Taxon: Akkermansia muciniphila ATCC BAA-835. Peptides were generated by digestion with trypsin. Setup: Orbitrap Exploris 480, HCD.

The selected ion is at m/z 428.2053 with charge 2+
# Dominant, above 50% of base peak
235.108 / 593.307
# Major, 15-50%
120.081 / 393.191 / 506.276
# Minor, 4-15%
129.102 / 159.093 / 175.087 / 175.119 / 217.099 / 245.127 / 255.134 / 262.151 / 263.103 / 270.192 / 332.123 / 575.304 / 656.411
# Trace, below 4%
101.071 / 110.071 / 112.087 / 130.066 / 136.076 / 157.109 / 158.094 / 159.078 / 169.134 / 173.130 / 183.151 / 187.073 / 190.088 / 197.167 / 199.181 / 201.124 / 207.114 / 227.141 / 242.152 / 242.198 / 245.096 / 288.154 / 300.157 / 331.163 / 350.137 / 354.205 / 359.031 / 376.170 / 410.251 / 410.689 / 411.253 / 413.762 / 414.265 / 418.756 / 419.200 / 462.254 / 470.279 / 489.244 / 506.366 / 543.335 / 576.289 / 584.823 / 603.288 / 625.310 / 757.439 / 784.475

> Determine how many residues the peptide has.
Peptide length = 7 residues.

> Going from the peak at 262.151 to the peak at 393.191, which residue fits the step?
The step is 131.040; methionine (M) has residue mass 131.040 and matches it.

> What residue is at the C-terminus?
R = arginine.

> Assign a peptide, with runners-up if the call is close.
#1 DFSLMSR (prob. 99%)

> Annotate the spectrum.
175.119 -> y1, 262.151 -> y2, 393.191 -> y3, 506.276 -> y4, 593.307 -> y5, 263.103 -> b2, 350.137 -> b3, 157.109 -> y1-H2O, 158.094 -> y1-NH3, 245.127 -> y2-NH3, 489.244 -> y4-NH3, 288.154 -> y5-H2O^2, 332.123 -> b3-H2O, 235.108 -> a2, 419.200 -> precursor-H2O^2, 173.130 -> int. SL-CO, 201.124 -> int. SL, 112.087 -> Imm-R-NH3, 120.081 -> Imm-F

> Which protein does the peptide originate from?
RNA helicase (Amuc_0452, B2UNH8), residues 352 to 358.

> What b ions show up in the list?
b2 and b3.

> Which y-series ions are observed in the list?
y1, y2, y3, y4 and y5.